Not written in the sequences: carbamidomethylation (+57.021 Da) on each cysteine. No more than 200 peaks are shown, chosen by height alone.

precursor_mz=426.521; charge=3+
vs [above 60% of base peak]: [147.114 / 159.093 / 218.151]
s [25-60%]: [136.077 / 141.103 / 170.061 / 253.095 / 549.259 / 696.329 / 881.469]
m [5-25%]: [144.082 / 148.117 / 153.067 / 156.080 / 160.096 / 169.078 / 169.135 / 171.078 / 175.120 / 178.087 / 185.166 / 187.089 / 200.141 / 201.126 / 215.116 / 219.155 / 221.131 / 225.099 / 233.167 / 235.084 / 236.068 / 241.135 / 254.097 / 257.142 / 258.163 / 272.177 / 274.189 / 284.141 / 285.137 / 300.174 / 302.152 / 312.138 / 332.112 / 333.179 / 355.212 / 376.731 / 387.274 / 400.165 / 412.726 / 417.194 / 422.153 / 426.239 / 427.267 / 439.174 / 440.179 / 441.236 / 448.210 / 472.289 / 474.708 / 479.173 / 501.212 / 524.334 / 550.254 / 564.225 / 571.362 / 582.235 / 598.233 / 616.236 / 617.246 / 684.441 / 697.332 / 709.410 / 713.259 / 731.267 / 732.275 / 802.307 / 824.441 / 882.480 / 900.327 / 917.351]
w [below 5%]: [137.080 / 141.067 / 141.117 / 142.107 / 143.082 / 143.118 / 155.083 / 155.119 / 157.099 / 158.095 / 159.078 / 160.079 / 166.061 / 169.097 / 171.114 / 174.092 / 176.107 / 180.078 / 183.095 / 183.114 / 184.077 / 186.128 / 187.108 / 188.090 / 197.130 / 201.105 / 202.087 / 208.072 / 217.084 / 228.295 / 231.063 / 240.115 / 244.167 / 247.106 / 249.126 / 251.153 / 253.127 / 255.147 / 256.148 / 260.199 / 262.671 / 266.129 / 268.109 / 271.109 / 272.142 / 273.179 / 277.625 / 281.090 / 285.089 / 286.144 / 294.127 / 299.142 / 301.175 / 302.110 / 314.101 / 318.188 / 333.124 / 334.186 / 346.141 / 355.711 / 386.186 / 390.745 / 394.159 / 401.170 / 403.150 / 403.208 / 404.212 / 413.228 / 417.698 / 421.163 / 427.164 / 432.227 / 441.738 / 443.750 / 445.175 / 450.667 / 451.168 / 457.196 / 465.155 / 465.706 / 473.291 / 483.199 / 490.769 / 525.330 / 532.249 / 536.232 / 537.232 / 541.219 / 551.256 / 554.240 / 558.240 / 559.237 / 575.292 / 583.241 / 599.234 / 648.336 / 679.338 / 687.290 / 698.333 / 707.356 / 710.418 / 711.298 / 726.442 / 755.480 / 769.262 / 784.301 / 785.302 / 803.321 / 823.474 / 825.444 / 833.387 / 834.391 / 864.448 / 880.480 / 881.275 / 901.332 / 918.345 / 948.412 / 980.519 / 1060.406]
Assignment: (ac)-TWDHFTDDAK
Confidence: probable
PTMs: acetylation on the N-terminus | Monoisotopic mass: 1276.5360 Da | Share of listed intensity explained: 34% | Bond coverage: 8 of 9 | Protein match: Egg-specific protein (693022, Q17219) | Protein's organism: Bombyx mori | Observed mass: 1276.541 Da | Order not fixed by the main ion series: T1-W2
Fragment assignments:
147.114  y1
218.151  y2
333.179  y3
448.210  y4
549.259  y5
696.329  y6
833.387  y7
417.194  y7++
948.412  y8
474.708  y8++
445.175  b3
582.235  b4
1060.406  b8
200.141  y2-H2O
201.126  y2-NH3
266.129  y5-H2O++
465.706  y8-H2O++
559.237  y9-NH3++
312.138  b2-H2O
564.225  b4-H2O
711.298  b5-H2O
302.152  a2
554.240  a4
314.101  internal TDD-H2O
332.112  internal TDD
386.186  internal HFT
400.165  internal DHF
403.150  internal TDDA
439.174  internal WDH
501.212  internal DHFT
159.093  imm. W
148.117  y1 iso1
160.096  imm. W iso1
219.155  y2 iso1
401.170  internal DHF iso1
417.698  y7++ iso1
440.179  internal WDH iso1
583.241  b4 iso1
697.332  y6 iso1
698.333  y6 iso2
834.391  y7 iso1

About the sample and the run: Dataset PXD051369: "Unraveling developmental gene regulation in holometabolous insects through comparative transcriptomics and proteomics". The sample is from Bombyx mori. Sample details: material: whole animal; time: egg, freshly laid (white); stage: egg. The digest was prepared with trypsin. These are HCD spectra acquired on Orbitrap Exploris 480.